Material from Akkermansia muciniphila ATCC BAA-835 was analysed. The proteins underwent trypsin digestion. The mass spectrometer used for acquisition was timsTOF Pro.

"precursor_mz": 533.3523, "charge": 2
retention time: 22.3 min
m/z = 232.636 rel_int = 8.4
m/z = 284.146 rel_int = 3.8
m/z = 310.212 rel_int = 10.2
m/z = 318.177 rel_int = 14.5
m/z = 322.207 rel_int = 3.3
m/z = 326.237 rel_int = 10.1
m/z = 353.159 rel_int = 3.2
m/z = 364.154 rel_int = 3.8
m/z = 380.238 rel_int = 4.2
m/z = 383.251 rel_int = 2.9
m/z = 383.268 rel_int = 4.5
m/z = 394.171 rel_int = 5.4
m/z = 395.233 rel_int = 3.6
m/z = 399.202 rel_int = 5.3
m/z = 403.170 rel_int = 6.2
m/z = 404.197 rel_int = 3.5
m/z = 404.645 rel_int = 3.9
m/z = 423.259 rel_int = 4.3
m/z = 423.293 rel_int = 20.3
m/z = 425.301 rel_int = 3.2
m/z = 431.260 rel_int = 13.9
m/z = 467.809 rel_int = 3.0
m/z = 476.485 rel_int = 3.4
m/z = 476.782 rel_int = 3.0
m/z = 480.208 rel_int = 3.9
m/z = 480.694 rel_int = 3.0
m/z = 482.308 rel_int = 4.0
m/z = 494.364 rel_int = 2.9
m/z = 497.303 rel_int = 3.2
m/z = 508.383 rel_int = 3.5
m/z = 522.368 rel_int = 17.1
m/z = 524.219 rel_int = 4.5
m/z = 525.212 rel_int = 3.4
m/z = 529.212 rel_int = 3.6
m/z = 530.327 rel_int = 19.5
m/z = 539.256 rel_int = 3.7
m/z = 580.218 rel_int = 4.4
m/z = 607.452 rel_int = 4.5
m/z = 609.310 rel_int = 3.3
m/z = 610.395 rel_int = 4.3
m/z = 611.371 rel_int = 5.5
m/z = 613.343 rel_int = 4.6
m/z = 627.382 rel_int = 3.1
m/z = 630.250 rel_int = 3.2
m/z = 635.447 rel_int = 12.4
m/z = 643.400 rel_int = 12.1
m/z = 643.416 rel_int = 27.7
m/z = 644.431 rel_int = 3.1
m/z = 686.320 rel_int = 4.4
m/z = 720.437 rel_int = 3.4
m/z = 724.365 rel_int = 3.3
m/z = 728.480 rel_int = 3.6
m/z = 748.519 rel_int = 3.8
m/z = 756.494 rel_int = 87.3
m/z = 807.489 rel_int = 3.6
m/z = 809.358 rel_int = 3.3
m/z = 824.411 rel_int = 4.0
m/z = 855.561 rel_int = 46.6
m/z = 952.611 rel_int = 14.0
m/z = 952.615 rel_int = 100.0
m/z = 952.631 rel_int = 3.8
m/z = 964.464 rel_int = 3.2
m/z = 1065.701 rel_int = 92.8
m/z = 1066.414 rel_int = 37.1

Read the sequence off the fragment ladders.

Charge 2+ and m/z 533.3523 put the neutral mass of the precursor at 1064.690 Da.

y series from the C-terminal end, starting value H2O + H+ (19.018):
y ion 318.177: +299.159 = possibly L/I + W (order not shown)
y ion 431.260: +113.083 = L/I
y ion 530.327: +99.067 = V
y ion 643.416: +113.089 = L/I
y ion 756.494: +113.078 = L/I
y ion 855.561: +99.067 = V
y ion 952.615: +97.054 = P
The last y ion falls 113.08 short of MH+, which corresponds to L/I

The b ladder begins at 1.007 (a proton) and is read from the N-terminus:
b ion 310.212: +309.205 = an open gap
b ion 423.293: +113.081 = L/I
b ion 635.447: +212.154 = possibly L/I + V (order not shown)
b ion 748.519: +113.072 = L/I
Step from the final b ion to the whole peptide (MH+ - H2O): 299.17 = possibly L/I + W (order not shown)

These steps get as far as LPVLLVL(299.159 Da), leaving the gaps open. Read L as L or I.

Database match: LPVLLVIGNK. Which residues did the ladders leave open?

299.159 Da is GNK, whose residues add up to 299.159.
Whole peptide: calculated 1064.696 Da, measured 1064.690.

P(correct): 99%
Matched peaks: 318.177 y3; 431.260 y4; 530.327 y5; 643.416 y6; 322.207 y6²⁺; 756.494 y7; 855.561 y8; 952.615 y9; 310.212 b3; 423.293 b4; 635.447 b6; 748.519 b7; 607.452 a6; 1065.701 precursor